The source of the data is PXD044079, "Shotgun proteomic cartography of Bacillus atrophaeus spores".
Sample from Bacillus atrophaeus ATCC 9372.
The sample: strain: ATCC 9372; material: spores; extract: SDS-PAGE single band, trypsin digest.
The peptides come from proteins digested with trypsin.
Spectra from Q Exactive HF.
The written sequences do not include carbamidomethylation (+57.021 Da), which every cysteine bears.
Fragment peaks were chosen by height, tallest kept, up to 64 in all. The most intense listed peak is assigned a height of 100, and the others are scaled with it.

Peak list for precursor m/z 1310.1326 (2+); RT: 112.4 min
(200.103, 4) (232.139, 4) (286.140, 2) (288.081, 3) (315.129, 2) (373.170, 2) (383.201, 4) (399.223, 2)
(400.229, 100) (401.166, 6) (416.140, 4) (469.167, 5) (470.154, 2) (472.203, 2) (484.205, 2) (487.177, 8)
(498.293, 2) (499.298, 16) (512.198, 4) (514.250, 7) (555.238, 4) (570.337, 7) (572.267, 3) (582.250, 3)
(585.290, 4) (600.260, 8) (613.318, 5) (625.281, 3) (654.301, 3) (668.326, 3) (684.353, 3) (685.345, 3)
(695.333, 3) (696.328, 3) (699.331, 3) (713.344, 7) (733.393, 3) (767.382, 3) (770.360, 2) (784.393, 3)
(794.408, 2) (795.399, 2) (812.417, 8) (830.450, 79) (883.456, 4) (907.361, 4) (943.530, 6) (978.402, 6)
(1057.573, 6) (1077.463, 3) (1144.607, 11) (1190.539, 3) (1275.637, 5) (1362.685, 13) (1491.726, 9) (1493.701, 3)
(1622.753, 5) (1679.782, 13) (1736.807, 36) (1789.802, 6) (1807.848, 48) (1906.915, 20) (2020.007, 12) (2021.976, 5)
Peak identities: b2 200.103; y2 232.139; internal-GDI 286.140; internal-DGD 288.081; b3 315.129; y4-NH3 383.201; internal-GDIL 399.223; y4 400.229; internal-DGDI 401.166; internal-QDGD 416.140; b5-H2O 469.167; b5-NH3 470.154; b5 487.177; y5 499.298; y6 570.337; a6 572.267; b6-H2O 582.250; b6 600.260; a7 685.345; b7-H2O 695.333; b7-NH3 696.328; b7 713.344; y7 733.393; b8-H2O 794.408; b8 812.417; y8 830.450; b9 883.456; y9 943.530; y10 1057.573; y11 1144.607; y12 1275.637; y13 1362.685; y14 1491.726; y15 1622.753; y16 1679.782; y17 1736.807; b18 1789.802; y18 1807.848; y19 1906.915; y20 2020.007
Plausible peptides:
#1 AQDGDILVAGGMESMSNIPYAVPAGR, 99%
PTMs: none | Intensity explained: 86% | Cleavages seen: 21 of 25 | Source protein: acetyl-CoA C-acetyltransferase (BATR1942_10390, A0ABM5LYN8) | Organism: Bacillus atrophaeus | Stretches of unproven order: A1-Q2, G4-D5, P23-A24, G25-R26